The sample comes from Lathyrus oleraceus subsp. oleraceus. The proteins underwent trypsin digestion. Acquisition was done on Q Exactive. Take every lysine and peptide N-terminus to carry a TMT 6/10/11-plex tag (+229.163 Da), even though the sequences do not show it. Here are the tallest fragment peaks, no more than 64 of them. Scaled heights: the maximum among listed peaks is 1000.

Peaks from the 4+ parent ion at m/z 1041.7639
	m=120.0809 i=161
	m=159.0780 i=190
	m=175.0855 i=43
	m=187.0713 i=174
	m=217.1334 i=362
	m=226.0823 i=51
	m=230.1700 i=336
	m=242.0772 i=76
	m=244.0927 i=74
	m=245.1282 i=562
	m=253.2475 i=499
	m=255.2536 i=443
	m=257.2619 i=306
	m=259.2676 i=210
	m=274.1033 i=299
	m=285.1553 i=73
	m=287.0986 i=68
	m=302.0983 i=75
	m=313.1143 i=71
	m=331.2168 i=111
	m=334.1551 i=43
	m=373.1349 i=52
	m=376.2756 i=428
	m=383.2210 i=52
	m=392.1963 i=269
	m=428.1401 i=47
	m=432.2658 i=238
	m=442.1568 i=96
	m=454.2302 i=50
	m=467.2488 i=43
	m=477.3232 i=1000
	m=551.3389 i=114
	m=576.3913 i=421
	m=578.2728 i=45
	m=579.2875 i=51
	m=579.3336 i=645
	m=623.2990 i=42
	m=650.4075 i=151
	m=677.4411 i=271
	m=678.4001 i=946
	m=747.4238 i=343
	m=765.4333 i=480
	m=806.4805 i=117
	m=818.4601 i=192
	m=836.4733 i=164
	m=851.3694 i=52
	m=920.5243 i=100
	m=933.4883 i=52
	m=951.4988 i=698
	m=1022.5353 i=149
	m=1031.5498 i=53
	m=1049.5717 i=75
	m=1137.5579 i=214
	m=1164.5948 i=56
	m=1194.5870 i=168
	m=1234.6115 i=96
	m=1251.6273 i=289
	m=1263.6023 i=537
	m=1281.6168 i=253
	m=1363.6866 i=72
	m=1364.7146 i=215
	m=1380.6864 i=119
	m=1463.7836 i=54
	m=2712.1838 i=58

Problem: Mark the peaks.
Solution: y1 at 376.2756 | y2 at 477.3232 | y3 at 576.3913 | y4 at 677.4411 | y5 at 806.4805 | y6 at 920.5243 | y7 at 1049.5717 | y8 at 1164.5948 | y9 at 1251.6273 | y10 at 1364.7146 | y11 at 1463.7836 | b1 at 331.2168 | b2 at 432.2658 | b3 at 579.3336 | b4 at 678.4001 | b5 at 765.4333 | b6 at 836.4733 | b7 at 951.4988 | b8 at 1022.5353 | b9 at 1137.5579 | b10 at 1194.5870 | b11 at 1281.6168 | b12 at 1380.6864 | y7-H2O at 1031.5498 | y9-NH3 at 1234.6115 | b5-H2O at 747.4238 | b6-H2O at 818.4601 | b7-H2O at 933.4883 | b11-H2O at 1263.6023 | a3 at 551.3389 | a4 at 650.4075 | int(SA) at 159.0780 | int(AD) at 187.0713 | int(PF-CO) at 217.1334 | int(EN-H2O) at 226.0823 | int(EN) at 244.0927 | int(PF) at 245.1282 | int(SAD) at 274.1033 | int(GNL) at 285.1553 | int(DGN) at 287.0986 | int(DAD) at 302.0983 | int(FW) at 334.1551 | int(ENE) at 373.1349 | int(PFF) at 392.1963 | int(PFFW) at 578.2728 | imm(F) at 120.0809 | tag ion at 230.1700

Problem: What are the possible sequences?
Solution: TTFVSADADGSVPFFWGTDADGNLVLSDENETVTK
Estimated confidence: 99%
Alternatives: none